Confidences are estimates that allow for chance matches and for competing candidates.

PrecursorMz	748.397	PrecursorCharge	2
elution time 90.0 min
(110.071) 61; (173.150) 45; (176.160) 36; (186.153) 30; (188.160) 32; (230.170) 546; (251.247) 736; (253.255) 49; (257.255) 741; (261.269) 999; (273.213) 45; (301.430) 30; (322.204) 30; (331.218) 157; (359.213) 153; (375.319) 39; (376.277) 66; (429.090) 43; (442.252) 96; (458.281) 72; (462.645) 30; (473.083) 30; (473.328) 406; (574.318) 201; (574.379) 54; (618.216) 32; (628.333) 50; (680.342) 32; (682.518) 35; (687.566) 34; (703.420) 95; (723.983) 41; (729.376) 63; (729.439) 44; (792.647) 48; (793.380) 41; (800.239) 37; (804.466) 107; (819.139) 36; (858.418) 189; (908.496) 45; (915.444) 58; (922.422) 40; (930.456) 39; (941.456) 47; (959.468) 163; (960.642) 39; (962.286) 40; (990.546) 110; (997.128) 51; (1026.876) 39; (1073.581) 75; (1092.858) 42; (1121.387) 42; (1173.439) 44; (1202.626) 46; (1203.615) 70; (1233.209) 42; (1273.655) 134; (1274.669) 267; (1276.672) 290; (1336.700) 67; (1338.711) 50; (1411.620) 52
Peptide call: [+229.1629]-EM[+15.9949]WTETPK[+229.1629] (99%)
Modifications: a TMT 6/10/11-plex tag on the N-terminus, oxidation on M2 and a TMT 6/10/11-plex tag on K8; Elemental formula: C61[13C]8H108N12[15N]2O20S; Calculated monoisotopic mass: 1494.7794 Da; Matched intensity: 32%; Neutral mass: 1494.779 Da; Residues whose order the peaks leave open: none
Ion assignments: 230.170 is tag ion, 331.218 is a1+, 359.213 is b1+, 376.277 is y1+, 442.252 is b2-CH4SO+, 473.328 is y2+, 574.379 is y3+, 628.333 is b3-CH4SO+, 703.420 is y4+, 729.376 is b4-CH4SO+, 793.380 is b4+, 804.466 is y5+, 858.418 is b5-CH4SO+, 922.422 is b5+, 959.468 is b6-CH4SO+, 990.546 is y6+, 1073.581 is y7-CH4SO+

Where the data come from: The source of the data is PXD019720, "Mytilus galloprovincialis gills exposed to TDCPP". Source organism: Mytilus galloprovincialis. Sample details: run type: fraction series; material: gills; mixed conditions: control, solvent control (acetone) and TDCPP 10 µg/L at 7 and 28 days; extract: high pH reversed-phase peptide fraction; fraction: fraction 4. enzyme=trypsin. Analysis was carried out on LTQ Orbitrap Elite.